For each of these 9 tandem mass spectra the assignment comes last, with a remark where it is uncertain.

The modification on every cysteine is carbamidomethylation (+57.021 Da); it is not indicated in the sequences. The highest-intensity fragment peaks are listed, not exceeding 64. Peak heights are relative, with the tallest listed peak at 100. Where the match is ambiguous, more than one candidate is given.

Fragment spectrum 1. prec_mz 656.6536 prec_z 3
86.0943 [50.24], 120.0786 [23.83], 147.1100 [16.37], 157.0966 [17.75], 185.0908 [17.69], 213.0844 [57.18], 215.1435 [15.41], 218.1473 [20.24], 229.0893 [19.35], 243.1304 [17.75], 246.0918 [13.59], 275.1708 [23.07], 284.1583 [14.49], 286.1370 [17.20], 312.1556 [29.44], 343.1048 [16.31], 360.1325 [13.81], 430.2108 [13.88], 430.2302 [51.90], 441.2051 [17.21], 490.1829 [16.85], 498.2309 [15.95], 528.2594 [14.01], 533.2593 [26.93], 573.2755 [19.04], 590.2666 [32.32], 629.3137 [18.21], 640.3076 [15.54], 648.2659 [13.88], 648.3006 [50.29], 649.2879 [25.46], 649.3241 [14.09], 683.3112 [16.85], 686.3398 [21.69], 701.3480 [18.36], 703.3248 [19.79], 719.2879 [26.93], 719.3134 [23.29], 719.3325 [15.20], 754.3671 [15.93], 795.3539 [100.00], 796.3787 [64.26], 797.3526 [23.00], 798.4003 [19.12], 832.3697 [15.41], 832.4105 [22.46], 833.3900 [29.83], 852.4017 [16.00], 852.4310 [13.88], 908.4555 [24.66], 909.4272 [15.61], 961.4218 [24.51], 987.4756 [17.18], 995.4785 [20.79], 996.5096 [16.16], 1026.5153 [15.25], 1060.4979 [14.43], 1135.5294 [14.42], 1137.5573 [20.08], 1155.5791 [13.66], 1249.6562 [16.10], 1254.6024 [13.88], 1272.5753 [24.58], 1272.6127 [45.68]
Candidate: [Acetyl]-M[Oxidation]ASRPLPPGRQEEENAK
Probability correct: 50%
Precursor neutral mass: 1966.939 Da
Interpreted peaks: y1 147.1100, y2 218.1473, y5 590.2666, y6 719.3134, y9 1060.4979, y11 1254.6024, b8 908.4555, b11 1249.6562, b13^2+ 754.3671, imm L/I 86.0943

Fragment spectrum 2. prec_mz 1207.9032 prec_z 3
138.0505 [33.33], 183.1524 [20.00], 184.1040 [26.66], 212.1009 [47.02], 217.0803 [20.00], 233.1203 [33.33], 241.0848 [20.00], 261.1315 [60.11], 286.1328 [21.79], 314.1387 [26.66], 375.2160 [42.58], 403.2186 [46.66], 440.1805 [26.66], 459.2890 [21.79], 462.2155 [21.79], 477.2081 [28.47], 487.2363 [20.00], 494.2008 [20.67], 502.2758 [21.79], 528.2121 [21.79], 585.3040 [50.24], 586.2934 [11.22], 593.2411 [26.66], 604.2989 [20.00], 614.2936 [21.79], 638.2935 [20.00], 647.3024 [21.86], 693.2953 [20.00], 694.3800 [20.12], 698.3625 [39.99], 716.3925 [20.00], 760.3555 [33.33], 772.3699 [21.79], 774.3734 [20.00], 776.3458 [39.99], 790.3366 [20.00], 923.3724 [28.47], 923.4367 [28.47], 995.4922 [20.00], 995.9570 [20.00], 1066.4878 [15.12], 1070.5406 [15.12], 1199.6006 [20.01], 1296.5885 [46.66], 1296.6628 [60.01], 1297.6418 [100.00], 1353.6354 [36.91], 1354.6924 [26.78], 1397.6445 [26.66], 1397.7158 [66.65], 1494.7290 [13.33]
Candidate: ASPNSFWQPYIQTLPSEYDTPLYFEEDEVR
Probability correct: 60%
Precursor neutral mass: 3620.688 Da
Interpreted peaks: y5 647.3024, y6 776.3458, y7^2+ 462.2155, y10 1296.5885, y11 1397.6445, b7 790.3366, b5-17 440.1805

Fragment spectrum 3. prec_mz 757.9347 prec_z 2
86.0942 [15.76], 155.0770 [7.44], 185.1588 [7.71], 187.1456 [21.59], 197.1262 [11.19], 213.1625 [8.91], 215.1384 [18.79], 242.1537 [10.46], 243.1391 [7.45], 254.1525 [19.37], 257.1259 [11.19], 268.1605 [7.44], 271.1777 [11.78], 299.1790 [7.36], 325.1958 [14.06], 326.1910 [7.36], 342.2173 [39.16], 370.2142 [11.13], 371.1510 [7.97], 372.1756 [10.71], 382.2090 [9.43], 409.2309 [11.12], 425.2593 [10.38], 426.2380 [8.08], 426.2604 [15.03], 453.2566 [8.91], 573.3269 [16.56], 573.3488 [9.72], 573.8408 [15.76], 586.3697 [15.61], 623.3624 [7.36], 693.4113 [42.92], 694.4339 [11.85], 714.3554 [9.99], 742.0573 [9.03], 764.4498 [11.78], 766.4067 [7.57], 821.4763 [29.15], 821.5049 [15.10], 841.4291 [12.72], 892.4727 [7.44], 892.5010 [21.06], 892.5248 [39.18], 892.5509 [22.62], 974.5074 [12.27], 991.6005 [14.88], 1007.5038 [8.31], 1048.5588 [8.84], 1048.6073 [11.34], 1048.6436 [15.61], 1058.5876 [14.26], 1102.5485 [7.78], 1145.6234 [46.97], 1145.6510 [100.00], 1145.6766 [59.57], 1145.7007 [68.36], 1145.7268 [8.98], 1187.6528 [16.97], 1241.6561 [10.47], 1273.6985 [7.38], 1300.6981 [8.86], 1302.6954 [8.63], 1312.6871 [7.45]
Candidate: GAAGLPGVAGAPGLPGPR
Probability correct: 90%
Modified residues: none
Mass error: +12.1 ppm
Bond coverage: 8 of 17
Precursor neutral mass: 1513.855 Da
Interpreted peaks: y4 426.2380, y7 693.4113, y8 764.4498, y9 821.4763, y10 892.5010, y12 1048.6073, y13 1145.6510, y13^2+ 573.3269, b4 257.1259, b5 370.2142, b8 623.3624, y4-17 409.2309, a5 342.2173, int(AGL) 242.1537, int(PGV) 254.1525, imm L/I 86.0942

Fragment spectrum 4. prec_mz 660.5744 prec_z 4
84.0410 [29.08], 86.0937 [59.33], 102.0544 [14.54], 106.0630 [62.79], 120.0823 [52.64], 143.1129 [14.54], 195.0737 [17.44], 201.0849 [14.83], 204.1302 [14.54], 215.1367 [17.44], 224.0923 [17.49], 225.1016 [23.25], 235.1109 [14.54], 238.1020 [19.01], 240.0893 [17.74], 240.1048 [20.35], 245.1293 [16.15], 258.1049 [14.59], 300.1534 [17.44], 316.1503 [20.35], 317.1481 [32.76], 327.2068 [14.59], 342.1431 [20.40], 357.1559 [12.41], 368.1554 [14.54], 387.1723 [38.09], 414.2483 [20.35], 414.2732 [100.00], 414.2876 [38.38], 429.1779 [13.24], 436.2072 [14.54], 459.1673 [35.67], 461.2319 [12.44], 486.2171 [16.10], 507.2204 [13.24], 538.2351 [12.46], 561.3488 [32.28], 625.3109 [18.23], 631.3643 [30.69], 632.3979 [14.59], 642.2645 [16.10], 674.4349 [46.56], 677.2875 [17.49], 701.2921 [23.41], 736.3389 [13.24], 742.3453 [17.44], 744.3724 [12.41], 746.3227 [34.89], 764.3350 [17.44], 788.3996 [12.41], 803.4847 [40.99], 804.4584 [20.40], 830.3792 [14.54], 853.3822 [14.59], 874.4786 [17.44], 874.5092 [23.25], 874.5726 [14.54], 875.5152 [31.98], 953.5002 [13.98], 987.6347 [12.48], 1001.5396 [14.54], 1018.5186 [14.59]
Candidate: EQFSQGSPSNCLETSLAEIFPLGK
Probability correct: 90%
Modified residues: only the fixed ones
Mass error: +3.8 ppm
Bond coverage: 9 of 23
Precursor neutral mass: 2638.268 Da
Interpreted peaks: y2 204.1302, y4 414.2732, y5 561.3488, y6 674.4349, y7 803.4847, y8 874.5092, b2 258.1049, b6 677.2875, b7 764.3350, b3-18 387.1723, b7-18 746.3227, a1 102.0544, int(PSNC) 459.1673, int(PSNCLE) 701.2921, imm L/I 86.0937, imm F 120.0823

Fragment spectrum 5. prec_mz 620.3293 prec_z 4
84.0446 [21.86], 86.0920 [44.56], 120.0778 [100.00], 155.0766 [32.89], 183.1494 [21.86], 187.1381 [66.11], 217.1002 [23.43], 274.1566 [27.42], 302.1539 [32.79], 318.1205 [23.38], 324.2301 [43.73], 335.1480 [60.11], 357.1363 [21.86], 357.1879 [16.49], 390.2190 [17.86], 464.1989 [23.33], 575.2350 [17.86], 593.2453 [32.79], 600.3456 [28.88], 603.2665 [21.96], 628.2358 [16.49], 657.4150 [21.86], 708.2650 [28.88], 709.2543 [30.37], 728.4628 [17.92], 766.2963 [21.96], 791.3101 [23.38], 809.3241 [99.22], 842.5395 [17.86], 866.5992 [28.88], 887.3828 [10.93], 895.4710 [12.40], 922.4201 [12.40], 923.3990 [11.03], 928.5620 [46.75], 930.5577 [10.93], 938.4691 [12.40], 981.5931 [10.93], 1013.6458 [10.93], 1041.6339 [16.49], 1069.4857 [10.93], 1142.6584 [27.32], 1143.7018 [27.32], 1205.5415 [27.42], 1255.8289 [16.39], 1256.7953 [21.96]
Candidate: TLSLKPLLFEIPGFLTDEECR
Probability correct: 90%
Modified residues: only the fixed ones
Mass error: +0.2 ppm
Bond coverage: 8 of 20
Precursor neutral mass: 2477.288 Da
Interpreted peaks: y2 335.1480, y3 464.1989, y4 593.2453, y5 708.2650, y6 809.3241, y7 922.4201, y8 1069.4857, b9 1013.6458, y2-17 318.1205, y4-18 575.2350, y6-18 791.3101, y10-18 1205.5415, y10-18^2+ 603.2665, int(PGF) 302.1539, int(PLL) 324.2301, int(PLLFE) 600.3456, imm E-18 84.0446

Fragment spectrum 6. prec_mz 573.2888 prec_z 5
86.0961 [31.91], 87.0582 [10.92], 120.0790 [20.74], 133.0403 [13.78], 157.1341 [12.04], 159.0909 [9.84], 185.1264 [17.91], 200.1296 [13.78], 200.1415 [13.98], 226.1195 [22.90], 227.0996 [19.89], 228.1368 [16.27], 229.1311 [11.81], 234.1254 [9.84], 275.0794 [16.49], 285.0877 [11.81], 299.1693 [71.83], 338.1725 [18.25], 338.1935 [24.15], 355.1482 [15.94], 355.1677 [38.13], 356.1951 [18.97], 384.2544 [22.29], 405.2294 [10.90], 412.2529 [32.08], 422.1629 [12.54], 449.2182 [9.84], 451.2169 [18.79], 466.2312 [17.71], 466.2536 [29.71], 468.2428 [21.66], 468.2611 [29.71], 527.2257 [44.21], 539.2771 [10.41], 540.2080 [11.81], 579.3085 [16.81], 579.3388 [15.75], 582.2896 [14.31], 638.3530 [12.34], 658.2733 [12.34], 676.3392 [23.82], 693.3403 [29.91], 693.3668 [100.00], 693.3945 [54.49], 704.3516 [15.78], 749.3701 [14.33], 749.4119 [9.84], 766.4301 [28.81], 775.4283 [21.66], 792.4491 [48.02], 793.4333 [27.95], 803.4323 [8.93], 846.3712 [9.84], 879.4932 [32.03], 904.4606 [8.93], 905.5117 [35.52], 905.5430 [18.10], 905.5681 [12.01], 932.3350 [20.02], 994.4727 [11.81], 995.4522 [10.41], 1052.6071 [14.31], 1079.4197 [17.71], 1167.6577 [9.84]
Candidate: ALNIPEQLPQWDMCNFLVNLQYR
Probability correct: 90%
Modified residues: only the fixed ones
Mass error: +2.9 ppm
Bond coverage: 9 of 22
Precursor neutral mass: 2861.408 Da
Interpreted peaks: y5 693.3668, y6 792.4491, y7 905.5117, y8 1052.6071, b2 185.1264, b3 299.1693, b4 412.2529, b6 638.3530, b8 879.4932, y3-17 449.2182, y5-17 676.3392, b7-17 749.3701, a2 157.1341, int(NLQ) 356.1951, int(IPEQ) 468.2428, int(PQWD) 527.2257, imm L/I 86.0961, imm F 120.0790, imm W 159.0909

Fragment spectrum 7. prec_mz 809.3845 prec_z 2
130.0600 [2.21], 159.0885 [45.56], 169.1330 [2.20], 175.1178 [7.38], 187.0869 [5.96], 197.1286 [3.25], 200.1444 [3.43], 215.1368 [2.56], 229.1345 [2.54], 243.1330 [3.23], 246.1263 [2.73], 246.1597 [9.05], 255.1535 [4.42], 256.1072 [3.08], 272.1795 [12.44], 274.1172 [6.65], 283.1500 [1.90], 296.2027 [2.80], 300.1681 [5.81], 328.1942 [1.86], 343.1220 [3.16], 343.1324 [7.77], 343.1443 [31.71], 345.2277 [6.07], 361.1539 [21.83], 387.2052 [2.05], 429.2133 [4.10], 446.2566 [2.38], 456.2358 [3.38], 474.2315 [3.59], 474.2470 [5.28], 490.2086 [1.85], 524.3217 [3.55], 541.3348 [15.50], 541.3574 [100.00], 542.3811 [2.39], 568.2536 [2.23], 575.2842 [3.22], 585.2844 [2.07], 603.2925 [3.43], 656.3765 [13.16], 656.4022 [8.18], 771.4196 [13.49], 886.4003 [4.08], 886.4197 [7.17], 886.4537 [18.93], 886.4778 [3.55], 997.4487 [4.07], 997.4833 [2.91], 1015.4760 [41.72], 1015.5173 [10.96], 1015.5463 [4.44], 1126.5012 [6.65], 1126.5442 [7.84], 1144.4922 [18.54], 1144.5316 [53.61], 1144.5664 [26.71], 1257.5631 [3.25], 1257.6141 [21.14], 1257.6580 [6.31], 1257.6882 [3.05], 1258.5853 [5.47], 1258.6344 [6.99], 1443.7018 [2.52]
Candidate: SSWLEEDDDPVVAR
Probability correct: 99%
Modified residues: none
Mass error: +14.0 ppm
Bond coverage: 11 of 13
Precursor neutral mass: 1616.754 Da
Interpreted peaks: y1 175.1178, y2 246.1597, y3 345.2277, y5 541.3574, y6 656.3765, y7 771.4196, y8 886.4197, y9 1015.4760, y10 1144.4922, y11 1257.6141, y12 1443.7018, b3 361.1539, b4 474.2315, b5 603.2925, y2-17 229.1345, y3-17 328.1942, y5-17 524.3217, y9-18 997.4487, y10-18 1126.5012, b3-18 343.1443, b4-18 456.2358, a5 575.2842, int(SWL) 387.2052, int(WLE) 429.2133

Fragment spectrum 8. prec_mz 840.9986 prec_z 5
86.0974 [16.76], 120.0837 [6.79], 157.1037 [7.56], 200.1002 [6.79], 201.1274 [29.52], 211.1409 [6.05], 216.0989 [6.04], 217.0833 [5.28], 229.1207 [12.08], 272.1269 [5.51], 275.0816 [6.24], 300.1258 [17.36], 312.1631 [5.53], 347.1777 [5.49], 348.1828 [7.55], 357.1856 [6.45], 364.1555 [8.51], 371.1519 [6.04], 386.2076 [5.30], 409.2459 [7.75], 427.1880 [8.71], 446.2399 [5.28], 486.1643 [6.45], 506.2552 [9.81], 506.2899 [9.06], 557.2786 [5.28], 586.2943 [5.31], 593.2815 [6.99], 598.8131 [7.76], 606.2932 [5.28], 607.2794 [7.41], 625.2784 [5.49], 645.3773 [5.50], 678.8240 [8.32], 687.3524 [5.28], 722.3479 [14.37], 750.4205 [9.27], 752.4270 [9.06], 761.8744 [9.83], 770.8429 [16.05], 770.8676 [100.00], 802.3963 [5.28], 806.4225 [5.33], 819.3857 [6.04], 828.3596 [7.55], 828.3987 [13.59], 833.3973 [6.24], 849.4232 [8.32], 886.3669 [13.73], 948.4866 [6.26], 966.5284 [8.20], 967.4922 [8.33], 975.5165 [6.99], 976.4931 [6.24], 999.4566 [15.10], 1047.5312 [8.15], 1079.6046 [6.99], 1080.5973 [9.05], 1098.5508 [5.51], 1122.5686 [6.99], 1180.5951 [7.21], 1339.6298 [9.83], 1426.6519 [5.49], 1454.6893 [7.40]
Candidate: DLTDFLENVLTCHVCLDICNIDPSCGFGSWRPSFR
Probability correct: 60%
Precursor neutral mass: 4199.957 Da
Interpreted peaks: y10^2+ 598.8131, y11^2+ 678.8240, y13^2+ 770.8676, b2 229.1207, y9-17 1122.5686, y12-17 1426.6519, b4-18 427.1880, a2 201.1274, int(TDF) 364.1555, imm L/I 86.0974, imm F 120.0837

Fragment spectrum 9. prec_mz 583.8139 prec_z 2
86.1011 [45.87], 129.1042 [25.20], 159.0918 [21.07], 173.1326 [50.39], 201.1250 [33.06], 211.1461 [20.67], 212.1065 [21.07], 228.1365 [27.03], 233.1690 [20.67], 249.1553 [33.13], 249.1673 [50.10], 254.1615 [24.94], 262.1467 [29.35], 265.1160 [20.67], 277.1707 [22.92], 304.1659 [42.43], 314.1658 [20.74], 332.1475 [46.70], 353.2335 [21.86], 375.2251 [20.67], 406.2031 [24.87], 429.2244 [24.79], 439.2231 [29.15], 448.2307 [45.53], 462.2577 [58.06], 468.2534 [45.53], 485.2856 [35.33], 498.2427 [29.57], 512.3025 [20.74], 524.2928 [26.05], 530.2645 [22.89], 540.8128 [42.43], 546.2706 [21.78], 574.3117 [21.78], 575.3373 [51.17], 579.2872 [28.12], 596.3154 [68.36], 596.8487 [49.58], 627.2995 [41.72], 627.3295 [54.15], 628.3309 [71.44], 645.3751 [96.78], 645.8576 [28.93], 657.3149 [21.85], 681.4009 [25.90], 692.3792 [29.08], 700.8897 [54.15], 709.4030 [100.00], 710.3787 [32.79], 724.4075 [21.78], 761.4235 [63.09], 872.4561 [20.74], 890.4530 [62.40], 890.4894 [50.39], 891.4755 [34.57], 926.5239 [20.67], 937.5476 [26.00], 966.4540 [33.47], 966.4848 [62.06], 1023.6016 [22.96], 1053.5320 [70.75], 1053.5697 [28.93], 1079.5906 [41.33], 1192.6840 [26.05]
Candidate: LYEWISIDK
Probability correct: 99%
Modified residues: none
Mass error: +9.7 ppm
Bond coverage: 6 of 8
Precursor neutral mass: 1165.613 Da
Interpreted peaks: y3 375.2251, y4 462.2577, y5 575.3373, y6 761.4235, y7 890.4530, y8 1053.5320, b3 406.2031, y1-18 129.1042, y7-18 872.4561, imm W 159.0918

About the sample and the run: In terms of species, the sample is from Homo sapiens. The proteins had been digested by trypsin. Mass spectrometer: TripleTOF 5600.